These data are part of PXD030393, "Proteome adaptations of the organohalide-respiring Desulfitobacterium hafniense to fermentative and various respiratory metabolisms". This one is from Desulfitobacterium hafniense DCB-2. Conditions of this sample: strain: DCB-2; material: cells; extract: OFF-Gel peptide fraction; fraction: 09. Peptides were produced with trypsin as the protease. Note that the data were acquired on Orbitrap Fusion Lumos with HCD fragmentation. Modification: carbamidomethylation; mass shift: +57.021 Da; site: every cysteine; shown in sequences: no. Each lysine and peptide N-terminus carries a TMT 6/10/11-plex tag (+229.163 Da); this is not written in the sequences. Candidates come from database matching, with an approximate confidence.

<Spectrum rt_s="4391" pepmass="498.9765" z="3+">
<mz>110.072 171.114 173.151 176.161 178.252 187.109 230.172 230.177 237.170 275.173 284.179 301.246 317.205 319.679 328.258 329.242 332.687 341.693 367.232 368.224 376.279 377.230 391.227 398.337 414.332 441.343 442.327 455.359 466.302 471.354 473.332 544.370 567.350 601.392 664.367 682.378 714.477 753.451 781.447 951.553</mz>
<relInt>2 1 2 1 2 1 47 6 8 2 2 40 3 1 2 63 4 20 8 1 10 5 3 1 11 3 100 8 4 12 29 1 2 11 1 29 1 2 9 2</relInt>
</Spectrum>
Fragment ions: 376.279 y1 | 473.332 y2 | 237.170 y2(2+) | 544.370 y3 | 601.392 y4 | 714.477 y5 | 367.232 b1 | 466.302 b2 | 567.350 b3 | 284.179 b3(2+) | 682.378 b4 | 341.693 b4(2+) | 781.447 b5 | 391.227 b5(2+) | 951.553 b7 | 275.173 b3-H2O(2+) | 664.367 b4-H2O | 332.687 b4-H2O(2+) | 753.451 a5 | 110.072 imm H | 230.172 cleaved tag
Leading candidate: HVTDVLGAPK 0.99
Mods: only the fixed ones
Theoretical neutral mass: 1493.8972 Da
Mass error: +7.0 ppm
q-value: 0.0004
From protein: GAF modulated sigma54 specific transcriptional regulator, Fis family (Dhaf_3148, B8G1B8)
Organism: Desulfitobacterium hafniense
Residues whose order the peaks leave open: none